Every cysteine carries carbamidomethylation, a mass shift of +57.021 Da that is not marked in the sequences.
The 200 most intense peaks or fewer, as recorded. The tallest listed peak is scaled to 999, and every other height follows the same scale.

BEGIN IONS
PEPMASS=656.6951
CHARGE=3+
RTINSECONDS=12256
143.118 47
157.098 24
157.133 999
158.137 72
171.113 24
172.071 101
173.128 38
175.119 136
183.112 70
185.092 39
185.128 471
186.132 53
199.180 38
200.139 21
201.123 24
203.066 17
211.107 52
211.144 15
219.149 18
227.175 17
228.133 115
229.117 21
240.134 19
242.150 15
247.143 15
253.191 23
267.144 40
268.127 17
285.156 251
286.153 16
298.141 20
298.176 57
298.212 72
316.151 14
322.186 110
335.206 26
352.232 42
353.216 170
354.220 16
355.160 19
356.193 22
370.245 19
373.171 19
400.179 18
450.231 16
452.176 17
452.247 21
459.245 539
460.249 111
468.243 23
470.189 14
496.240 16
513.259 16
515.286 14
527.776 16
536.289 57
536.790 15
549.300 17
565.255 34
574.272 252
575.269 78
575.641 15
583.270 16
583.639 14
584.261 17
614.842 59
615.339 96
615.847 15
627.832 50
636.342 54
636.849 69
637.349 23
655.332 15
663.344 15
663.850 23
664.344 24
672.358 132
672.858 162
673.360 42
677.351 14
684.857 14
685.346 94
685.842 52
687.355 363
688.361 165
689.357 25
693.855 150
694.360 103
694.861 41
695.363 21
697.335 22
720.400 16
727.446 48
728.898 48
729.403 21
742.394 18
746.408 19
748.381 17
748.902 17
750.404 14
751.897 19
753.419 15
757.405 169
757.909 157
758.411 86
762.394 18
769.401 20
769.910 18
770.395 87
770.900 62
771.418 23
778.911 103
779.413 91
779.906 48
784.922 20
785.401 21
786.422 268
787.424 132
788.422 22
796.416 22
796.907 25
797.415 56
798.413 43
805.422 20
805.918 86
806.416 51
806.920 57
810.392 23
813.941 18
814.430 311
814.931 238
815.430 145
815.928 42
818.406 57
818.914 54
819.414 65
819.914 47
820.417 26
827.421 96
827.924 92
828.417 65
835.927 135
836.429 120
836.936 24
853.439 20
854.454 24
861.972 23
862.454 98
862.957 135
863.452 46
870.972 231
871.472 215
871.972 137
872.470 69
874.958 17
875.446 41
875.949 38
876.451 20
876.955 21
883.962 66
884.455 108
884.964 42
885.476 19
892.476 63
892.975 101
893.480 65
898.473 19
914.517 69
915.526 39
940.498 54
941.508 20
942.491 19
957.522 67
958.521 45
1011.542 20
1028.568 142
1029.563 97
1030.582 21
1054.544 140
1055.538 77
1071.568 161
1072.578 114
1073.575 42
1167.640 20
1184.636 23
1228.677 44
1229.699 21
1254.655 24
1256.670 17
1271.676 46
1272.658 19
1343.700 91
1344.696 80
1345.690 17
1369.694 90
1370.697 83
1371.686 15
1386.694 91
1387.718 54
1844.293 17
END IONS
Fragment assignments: 175.119 y(1), 322.186 y(2), 459.245 y(3), 574.272 y(4), 687.355 y(5), 786.422 y(6), 914.517 y(7), 1028.568 y(8), 1228.677 y(10), 614.842 y(10)++, 1343.700 y(11), 672.358 y(11)++, 728.898 y(12)++, 757.405 y(13)++, 814.430 y(14)++, 870.972 y(15)++, 228.133 b(2), 827.421 b(8), 940.498 b(9), 1054.544 b(10), 769.401 y(6)-NH3, 1011.542 y(8)-NH3, 663.344 y(11)-H2O++, 748.902 y(13)-NH3++, 805.422 y(14)-H2O++, 805.918 y(14)-NH3++, 861.972 y(15)-H2O++, 862.454 y(15)-NH3++, 810.392 b(8)-NH3, 746.408 b(14)-H2O++, 200.139 a(2), 143.118 internal GI-CO, 171.113 internal GI, 172.071 internal NG, 173.128 internal SI-CO, 183.112 internal SI-H2O, 199.180 internal IL-CO, 201.123 internal SI, 203.066 internal DS, 227.175 internal IL, 229.117 internal ID, 285.156 internal LNG, 298.141 internal IDS-H2O, 316.151 internal IDS, 373.171 internal GIDS, 400.179 internal NGID, 460.249 y(3) iso1, 663.850 y(11)-H2O++ iso1, 672.858 y(11)++ iso1, 673.360 y(11)++ iso2, 688.361 y(5) iso1, 729.403 y(12)++ iso1, 757.909 y(13)++ iso1, 758.411 y(13)++ iso2, 787.424 y(6) iso1, 788.422 y(6) iso2, 806.416 y(14)-NH3++ iso1, 806.920 y(14)-NH3++ iso2, 814.931 y(14)++ iso1, 815.430 y(14)++ iso2, 815.928 y(14)++ iso3, 828.417 b(8) iso1, 862.957 y(15)-NH3++ iso1, 863.452 y(15)-NH3++ iso2, 871.472 y(15)++ iso1, 871.972 y(15)++ iso2, 872.470 y(15)++ iso3, 915.526 y(7) iso1, 941.508 b(9) iso1, 1029.563 y(8) iso1, 1344.696 y(11) iso1, 1345.690 y(11) iso2
Ranked matches: {"[+43.0058]-AILNGIDSINKVLDHFR": 0.98}
Modified residues: carbamylation on the N-terminus
Calculated monoisotopic mass: 1967.0589 Da
Cleavages seen: 15 of 16
From protein: Structural maintenance of chromosomes protein 3 (SMC3, Q9UQE7)
Observed mass: 1967.063 Da
Order not fixed by the main ion series: A1-I2

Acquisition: The sample was obtained from Homo sapiens. Recorded for this sample: strain: LoVo. The digest was prepared with trypsin. The spectra were recorded with HCD fragmentation.